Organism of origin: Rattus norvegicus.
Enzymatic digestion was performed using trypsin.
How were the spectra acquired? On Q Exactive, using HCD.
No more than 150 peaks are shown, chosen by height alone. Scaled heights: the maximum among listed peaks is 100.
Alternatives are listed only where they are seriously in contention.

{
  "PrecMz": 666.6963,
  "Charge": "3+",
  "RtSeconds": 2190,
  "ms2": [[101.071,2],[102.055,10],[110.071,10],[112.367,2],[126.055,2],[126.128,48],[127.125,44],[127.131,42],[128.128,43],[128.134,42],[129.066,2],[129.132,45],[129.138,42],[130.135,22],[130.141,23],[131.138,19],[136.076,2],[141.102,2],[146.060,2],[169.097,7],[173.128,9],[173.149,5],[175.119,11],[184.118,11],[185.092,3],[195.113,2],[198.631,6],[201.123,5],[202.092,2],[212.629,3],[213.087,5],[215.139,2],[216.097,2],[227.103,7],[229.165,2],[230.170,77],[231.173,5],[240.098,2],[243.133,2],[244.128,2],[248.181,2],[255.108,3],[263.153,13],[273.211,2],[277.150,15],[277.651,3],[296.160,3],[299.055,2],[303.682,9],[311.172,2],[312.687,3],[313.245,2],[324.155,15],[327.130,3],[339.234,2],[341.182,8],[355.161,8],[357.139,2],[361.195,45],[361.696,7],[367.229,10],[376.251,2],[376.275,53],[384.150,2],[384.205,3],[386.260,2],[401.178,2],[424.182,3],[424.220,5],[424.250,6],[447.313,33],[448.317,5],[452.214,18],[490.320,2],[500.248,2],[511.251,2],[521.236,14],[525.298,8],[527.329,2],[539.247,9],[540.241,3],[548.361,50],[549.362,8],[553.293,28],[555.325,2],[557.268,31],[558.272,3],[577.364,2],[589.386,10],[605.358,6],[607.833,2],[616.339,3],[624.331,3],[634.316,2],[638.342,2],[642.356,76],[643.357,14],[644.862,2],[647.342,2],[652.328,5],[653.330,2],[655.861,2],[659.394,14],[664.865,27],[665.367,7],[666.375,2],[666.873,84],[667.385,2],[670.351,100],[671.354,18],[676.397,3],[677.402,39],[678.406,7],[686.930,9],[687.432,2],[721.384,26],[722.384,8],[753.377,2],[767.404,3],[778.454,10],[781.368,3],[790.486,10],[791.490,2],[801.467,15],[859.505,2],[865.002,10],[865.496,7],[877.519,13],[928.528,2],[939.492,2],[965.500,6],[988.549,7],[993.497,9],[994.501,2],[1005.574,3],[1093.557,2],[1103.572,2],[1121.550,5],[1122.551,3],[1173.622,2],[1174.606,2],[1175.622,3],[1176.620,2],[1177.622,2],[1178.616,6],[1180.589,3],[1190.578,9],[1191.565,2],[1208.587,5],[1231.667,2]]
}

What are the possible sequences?
DREVGIPPEQSLETAK[TMT6plex] 99%

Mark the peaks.
101.071 is immonium Q, 102.055 is immonium E, 126.128 is tag reporter, 127.125 is tag reporter, 127.131 is tag reporter, 128.128 is tag reporter, 128.134 is tag reporter, 129.132 is tag reporter, 129.138 is tag reporter, 130.135 is tag reporter, 130.141 is tag reporter, 131.138 is tag reporter, 173.128 is SL-CO internal, 195.113 is PP internal, 201.123 is SL internal, 215.139 is LE-CO internal, 216.097 is QS internal, 227.103 is PE internal, 230.170 is cleaved tag, 231.173 is cleaved tag+i, 243.133 is LE internal, 255.108 is b2-NH3, 324.155 is PPE internal, 355.161 is PEQ internal, 376.275 is y1, 384.150 is b3-NH3, 384.205 is b7^2, 401.178 is b3, 424.220 is b8-NH3^2, 447.313 is y2, 448.317 is y2+i, 452.214 is PPEQ internal, 500.248 is b4, 539.247 is PPEQS internal, 540.241 is b5-NH3, 548.361 is y3, 549.362 is y3+i, 557.268 is b5, 558.272 is b5+i, 616.339 is y9^2, 642.356 is a6, 643.357 is a6+i, 652.328 is b12-H2O^2, 655.861 is y10-H2O^2, 659.394 is y4-H2O, 664.865 is y10^2, 665.367 is y10^2+i, 670.351 is b6, 671.354 is b6+i, 677.402 is y4, 678.406 is y4+i, 767.404 is b7, 790.486 is y5, 791.490 is y5+i, 859.505 is y6-H2O, 877.519 is y6, 965.500 is a9, 988.549 is y7-NH3, 993.497 is b9, 994.501 is b9+i, 1005.574 is y7, 1093.557 is a10, 1121.550 is b10, 1122.551 is b10+i, 1180.589 is a11, 1190.578 is b11-H2O, 1191.565 is b11-NH3, 1208.587 is b11, 1231.667 is y9

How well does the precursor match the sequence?
The calculated m/z equals 666.6950; accordingly, the error equals +1.9 ppm.

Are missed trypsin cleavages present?
Yes, 1: after R2.

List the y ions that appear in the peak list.
y1, y2, y3, y4, y5, y6, y7, y9 and y10.